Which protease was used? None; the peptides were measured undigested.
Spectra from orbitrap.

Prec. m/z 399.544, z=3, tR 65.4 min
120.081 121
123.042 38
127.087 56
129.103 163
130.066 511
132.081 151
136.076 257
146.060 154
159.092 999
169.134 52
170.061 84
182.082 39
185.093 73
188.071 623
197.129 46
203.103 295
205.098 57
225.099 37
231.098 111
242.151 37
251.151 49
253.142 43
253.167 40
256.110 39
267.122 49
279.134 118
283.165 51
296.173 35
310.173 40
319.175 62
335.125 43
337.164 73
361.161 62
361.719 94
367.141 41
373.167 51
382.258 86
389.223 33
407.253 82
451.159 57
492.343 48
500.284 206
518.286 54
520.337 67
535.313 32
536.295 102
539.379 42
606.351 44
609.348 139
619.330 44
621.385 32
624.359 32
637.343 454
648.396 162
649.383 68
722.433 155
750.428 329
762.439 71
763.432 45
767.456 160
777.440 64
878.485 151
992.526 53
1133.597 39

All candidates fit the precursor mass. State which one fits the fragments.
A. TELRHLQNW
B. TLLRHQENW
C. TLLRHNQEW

Option A. Tally of matched b and y ions: 8 for A, 4 for B and 3 for C.

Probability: 99%
Assignments: 159.092 imm W, 637.343 b5, 750.428 b6, 203.103 a2, 500.284 b4, 722.433 a6, 878.485 b7, 609.348 a5, 231.098 b2, 536.295 int ELRH, 407.253 int LRH, 520.337 int LRHL, 319.175 b5 2+, 205.098 y1, 992.526 b8, 619.330 b5-H2O, 310.173 b5-H2O 2+, 535.313 int RHLQ